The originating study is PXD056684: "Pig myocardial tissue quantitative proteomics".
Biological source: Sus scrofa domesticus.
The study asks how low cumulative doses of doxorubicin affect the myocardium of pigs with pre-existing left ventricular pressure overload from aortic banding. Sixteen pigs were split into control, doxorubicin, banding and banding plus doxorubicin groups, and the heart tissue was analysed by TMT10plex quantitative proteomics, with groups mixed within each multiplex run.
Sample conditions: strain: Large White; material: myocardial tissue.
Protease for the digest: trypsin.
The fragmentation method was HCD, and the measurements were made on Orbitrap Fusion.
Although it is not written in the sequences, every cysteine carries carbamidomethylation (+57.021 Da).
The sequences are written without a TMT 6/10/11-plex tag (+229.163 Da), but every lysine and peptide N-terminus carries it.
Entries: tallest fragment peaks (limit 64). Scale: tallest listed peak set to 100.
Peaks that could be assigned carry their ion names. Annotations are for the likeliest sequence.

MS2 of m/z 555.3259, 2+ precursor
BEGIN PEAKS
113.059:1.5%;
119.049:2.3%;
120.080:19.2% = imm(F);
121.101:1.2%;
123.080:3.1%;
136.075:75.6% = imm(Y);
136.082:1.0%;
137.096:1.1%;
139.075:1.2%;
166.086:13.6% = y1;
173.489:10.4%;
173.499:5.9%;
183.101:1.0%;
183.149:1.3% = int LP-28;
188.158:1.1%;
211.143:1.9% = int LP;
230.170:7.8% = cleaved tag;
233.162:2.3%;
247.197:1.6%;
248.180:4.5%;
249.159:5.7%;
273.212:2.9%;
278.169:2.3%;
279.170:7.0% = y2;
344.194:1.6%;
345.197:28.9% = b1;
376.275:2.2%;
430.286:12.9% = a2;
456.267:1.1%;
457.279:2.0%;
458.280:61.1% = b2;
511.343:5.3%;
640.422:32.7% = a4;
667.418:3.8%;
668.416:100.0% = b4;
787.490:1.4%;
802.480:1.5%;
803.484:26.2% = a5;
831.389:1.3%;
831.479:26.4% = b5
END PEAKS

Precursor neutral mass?
1108.637 Da, the result of (m/z minus 1.00728) times 2.

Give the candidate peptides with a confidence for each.
DLPLYLF
Match confidence: secure

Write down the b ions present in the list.
b1, b2, b4 and b5.

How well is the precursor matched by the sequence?
Since the calculated m/z is 555.3258, the error works out to +0.1 ppm.